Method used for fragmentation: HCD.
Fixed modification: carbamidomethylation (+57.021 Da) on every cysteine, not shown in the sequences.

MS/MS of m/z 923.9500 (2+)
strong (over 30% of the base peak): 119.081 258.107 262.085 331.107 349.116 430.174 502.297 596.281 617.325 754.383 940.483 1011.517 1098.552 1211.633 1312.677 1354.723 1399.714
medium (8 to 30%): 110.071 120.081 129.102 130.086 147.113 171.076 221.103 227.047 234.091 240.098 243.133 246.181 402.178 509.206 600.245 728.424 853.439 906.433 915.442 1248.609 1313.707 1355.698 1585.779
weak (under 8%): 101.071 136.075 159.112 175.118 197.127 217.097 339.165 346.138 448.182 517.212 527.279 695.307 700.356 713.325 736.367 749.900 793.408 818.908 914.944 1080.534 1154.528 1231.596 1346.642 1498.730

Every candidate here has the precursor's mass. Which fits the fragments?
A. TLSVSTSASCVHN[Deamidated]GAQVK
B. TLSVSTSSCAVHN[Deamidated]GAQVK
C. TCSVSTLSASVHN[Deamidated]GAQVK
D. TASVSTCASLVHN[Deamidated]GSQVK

Answer: C

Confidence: 99%
Annotated peaks: y1+ +K = 147.113 | y2+ +V = 246.181 | y5+ +GAQ = 502.297 | y6+ +N[Deamidated] = 617.325 | y7+ +H = 754.383 | y8+ +V = 853.439 | y9+ +S = 940.483 | y10+ +A = 1011.517 | y11+ +S = 1098.552 | y12+ +L = 1211.633 | y13+ +T = 1312.677 | y14+ +S = 1399.714 | y14++ = 700.356 | y15++ +V = 749.900 | y16++ +S = 793.408 | b2+ +TC = 262.085 | b3+ +S = 349.116 | b4+ +V = 448.182 | y1-H2O+ = 129.102 | y1-NH3+ = 130.086 | y11-H2O+ = 1080.534 | b3-H2O+ = 331.107 | b4-H2O+ = 430.174 | b5-H2O+ = 517.212 | a2+ = 234.091 | precursor-H2O++ = 914.944 | precursor-NH3++ = 915.442 | imm. Q = 101.071 | imm. H = 110.071